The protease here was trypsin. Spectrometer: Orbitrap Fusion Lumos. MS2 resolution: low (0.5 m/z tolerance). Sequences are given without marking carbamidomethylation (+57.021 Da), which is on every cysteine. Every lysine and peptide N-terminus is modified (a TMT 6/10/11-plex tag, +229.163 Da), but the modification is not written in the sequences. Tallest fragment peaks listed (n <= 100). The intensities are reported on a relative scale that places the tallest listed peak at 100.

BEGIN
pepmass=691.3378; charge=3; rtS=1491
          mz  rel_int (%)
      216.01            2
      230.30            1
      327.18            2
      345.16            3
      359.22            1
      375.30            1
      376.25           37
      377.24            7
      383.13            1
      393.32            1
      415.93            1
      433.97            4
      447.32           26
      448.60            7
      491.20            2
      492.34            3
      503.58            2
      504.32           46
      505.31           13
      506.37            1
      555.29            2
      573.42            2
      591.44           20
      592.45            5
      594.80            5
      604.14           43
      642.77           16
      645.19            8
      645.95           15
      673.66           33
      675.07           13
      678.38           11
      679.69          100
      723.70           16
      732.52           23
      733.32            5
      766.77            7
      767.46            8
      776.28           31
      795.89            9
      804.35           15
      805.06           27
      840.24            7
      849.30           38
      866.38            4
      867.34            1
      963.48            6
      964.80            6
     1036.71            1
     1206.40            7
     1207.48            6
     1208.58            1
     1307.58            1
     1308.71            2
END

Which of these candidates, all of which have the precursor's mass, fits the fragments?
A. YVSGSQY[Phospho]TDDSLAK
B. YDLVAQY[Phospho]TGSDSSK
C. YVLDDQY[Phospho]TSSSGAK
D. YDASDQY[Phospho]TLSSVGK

Chosen: C (YVLDDQY[Phospho]TSSSGAK).

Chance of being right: 0.95
Ion assignments:
376.25 → y1+
377.24 → y1+ isotope
433.97 → y7++
447.32 → y2+
492.34 → b2+
504.32 → y3+
505.31 → y3+ isotope
573.42 → y4-H2O+
591.44 → y4+
592.45 → y4+ isotope
594.80 → b7-H2O++
604.14 → b7++
645.19 → b8-H2O++
678.38 → y5+
732.52 → b10-H2O++
776.28 → b11-H2O++
804.35 → b12-H2O++
849.30 → b13++
866.38 → y7+
867.34 → y7+ isotope
963.48 → b6+
1206.40 → b7+
1207.48 → b7+ isotope
1307.58 → b8+